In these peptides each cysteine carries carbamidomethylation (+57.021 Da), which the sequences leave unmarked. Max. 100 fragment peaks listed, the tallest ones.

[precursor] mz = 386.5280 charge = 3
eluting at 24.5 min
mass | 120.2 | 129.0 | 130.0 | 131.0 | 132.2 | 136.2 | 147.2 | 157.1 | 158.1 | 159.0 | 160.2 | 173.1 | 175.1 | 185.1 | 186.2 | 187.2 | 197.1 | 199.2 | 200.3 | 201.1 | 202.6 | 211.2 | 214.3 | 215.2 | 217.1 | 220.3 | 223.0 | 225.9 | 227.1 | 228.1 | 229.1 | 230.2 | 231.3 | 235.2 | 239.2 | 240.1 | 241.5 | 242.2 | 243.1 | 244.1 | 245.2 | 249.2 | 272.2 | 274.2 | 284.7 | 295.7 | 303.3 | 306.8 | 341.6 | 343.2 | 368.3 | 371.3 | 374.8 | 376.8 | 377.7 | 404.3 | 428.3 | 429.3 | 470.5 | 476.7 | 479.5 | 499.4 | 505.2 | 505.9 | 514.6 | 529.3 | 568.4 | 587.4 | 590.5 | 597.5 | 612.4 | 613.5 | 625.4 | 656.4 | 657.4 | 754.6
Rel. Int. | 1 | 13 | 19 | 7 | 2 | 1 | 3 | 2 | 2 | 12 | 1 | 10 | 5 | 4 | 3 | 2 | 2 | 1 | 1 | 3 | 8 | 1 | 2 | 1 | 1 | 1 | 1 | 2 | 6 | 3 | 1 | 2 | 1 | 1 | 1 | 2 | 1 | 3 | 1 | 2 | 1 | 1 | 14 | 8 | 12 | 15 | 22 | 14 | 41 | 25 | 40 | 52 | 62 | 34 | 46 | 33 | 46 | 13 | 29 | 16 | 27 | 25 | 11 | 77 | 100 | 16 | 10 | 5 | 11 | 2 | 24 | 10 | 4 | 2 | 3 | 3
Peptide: EAGFYWRTK (0.70) or TVHTEWTQR (0.15)
The evidence is split between these peptides.
Peak identities for the first candidate: 129.0 y1-H2O+, 147.2 y1+, 159.0 imm W, 173.1 a2+, 201.1 b2+, 202.6 y3++, 284.7 b5++, 295.7 y4++, 377.7 b6++ or y5++, 404.3 y3+, 470.5 y7-H2O++, 479.5 y7++, 514.6 y8++, 568.4 b5+, 590.5 y4+

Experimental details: enzyme=trypsin. Expect fragment mass errors of up to 0.5 m/z.